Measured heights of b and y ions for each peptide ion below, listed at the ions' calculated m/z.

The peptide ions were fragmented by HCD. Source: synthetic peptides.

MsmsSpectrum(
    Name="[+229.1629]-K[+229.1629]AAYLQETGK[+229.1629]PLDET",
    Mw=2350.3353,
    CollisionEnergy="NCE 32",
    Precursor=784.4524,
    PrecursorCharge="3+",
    x=np.array([567.358, 446.786, 631.879, 503.328, 889.543, 365.255, 574.272, 682.403, 1089.599, 988.551, 892.566, 1218.641, 1005.650, 710.914, 729.502, 1346.700, 329.736, 931.530, 658.465, 294.218, 1133.708, 1262.751, 1459.784, 120.066, 364.135, 1052.125, 994.611, 1363.799]),
    y=np.array([999, 889, 879, 849, 589, 500, 490, 400, 290, 240, 170, 170, 130, 100, 100, 100, 90, 70, 60, 50, 50, 40, 40, 30, 30, 30, 20, 20]),
    ion=["b6++", "b4++", "b7++", "b5++", "b10++", "b3++", "y5", "b8++", "y8", "y7", "b4", "y9", "b5", "b9++", "b3", "y10", "b2++", "y6", "b2", "b1++", "b6", "b7", "y11", "y1", "y3", "b13++", "b12++", "b8"]
)

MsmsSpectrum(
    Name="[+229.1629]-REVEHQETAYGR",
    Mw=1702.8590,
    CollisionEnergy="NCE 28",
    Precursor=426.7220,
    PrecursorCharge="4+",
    x=np.array([440.746, 466.241, 567.289, 395.204, 379.867, 336.852, 372.216, 175.119, 504.775, 232.140, 413.549, 569.296, 696.331, 294.166, 412.698, 743.425, 233.624, 655.339, 198.106, 258.161]),
    y=np.array([999, 619, 509, 400, 390, 320, 320, 220, 210, 190, 170, 170, 160, 60, 40, 40, 30, 30, 20, 20]),
    ion=["b5++", "y4", "y5", "y3", "b7+++", "b6+++", "b4++", "y1", "b6++", "y2", "b8+++", "b7++", "y6", "b5+++", "y7++", "b4", "y4++", "b9++", "y3++", "b2++"]
)

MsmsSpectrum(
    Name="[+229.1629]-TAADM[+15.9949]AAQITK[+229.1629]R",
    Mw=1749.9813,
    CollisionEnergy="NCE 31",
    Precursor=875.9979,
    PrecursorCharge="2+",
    x=np.array([588.319, 1163.677, 582.342, 175.119, 402.255, 331.218, 1016.641, 473.292, 1576.877, 633.424, 945.604, 746.509, 1118.571, 532.377, 874.567, 877.429, 1420.778, 788.942, 1278.704]),
    y=np.array([999, 490, 480, 420, 350, 260, 240, 210, 210, 170, 170, 160, 150, 140, 130, 110, 110, 100, 90]),
    ion=["b4", "y8", "y8++", "y1", "b2", "b1", "y7", "b3", "b11", "y3", "y6", "y4", "b9", "y2", "y5", "b7", "y11", "b11++", "y9"]
)

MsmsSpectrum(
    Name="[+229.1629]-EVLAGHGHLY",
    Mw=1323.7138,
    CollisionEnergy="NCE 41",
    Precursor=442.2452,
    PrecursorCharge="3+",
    x=np.array([359.213, 458.281, 571.365, 699.424, 642.402, 182.081, 432.224, 418.745, 893.504, 447.256, 836.483, 295.165, 489.246]),
    y=np.array([999, 789, 310, 270, 160, 90, 90, 50, 50, 40, 40, 20, 10]),
    ion=["b1", "b2", "b3", "b5", "b4", "y1", "y3", "b6++", "b7", "b7++", "b6", "y2", "y4"]
)

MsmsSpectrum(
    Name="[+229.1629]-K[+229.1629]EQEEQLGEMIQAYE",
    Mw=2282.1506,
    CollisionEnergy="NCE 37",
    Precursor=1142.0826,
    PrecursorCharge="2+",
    x=np.array([765.414, 830.934, 700.893, 672.382, 1102.615, 587.428, 887.477, 1230.673, 311.124, 716.471, 973.572, 1529.821, 148.060, 844.529, 951.506, 1343.757, 1400.779, 1660.862]),
    y=np.array([999, 340, 330, 240, 80, 70, 70, 70, 60, 50, 50, 40, 30, 30, 30, 30, 20, 20]),
    ion=["b9++", "b10++", "b8++", "b7++", "b5", "b1", "b11++", "b6", "y2", "b2", "b4", "b9", "y1", "b3", "b12++", "b7", "b8", "b10"]
)

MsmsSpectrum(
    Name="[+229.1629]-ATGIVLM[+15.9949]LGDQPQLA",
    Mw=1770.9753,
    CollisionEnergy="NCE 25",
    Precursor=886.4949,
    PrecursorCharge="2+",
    x=np.array([1344.740, 428.250, 931.548, 671.429, 784.513, 1044.632, 1216.681, 572.361, 841.441, 1101.654, 301.207]),
    y=np.array([999, 889, 350, 280, 250, 180, 180, 100, 100, 90, 30]),
    ion=["b11", "y4", "b7", "b5", "b6", "b8", "b10", "b4", "y8", "b9", "b1"]
)

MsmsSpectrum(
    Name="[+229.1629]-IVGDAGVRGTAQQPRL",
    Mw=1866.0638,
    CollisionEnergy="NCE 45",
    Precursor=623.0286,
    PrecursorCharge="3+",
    x=np.array([614.371, 343.254, 742.430, 870.479, 627.357, 442.323, 385.256, 613.856, 499.344, 685.408, 677.886, 712.410, 813.458, 578.338, 641.373, 762.916, 513.314, 741.915, 132.102, 591.839, 513.794]),
    y=np.array([999, 519, 490, 360, 350, 240, 170, 150, 140, 140, 120, 120, 100, 90, 90, 80, 70, 40, 30, 30, 20]),
    ion=["b4", "b1", "b6", "y8", "y12++", "b2", "y3", "b11++", "b3", "b5", "b12++", "y6", "y7", "b10++", "y5", "y15++", "y4", "b13++", "y1", "y11++", "y9++"]
)

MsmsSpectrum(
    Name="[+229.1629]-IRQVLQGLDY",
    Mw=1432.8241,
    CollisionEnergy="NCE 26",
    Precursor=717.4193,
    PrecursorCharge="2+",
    x=np.array([626.882, 569.369, 484.316, 512.827, 297.108, 967.625, 839.566, 726.482, 595.272, 1024.646, 1091.584, 1137.731, 182.081, 343.254, 420.287]),
    y=np.array([999, 250, 80, 80, 60, 60, 50, 40, 30, 30, 30, 30, 20, 10, 10]),
    ion=["b9++", "b8++", "b6++", "b7++", "y2", "b6", "b5", "b4", "y5", "b7", "y9", "b8", "y1", "b1", "b5++"]
)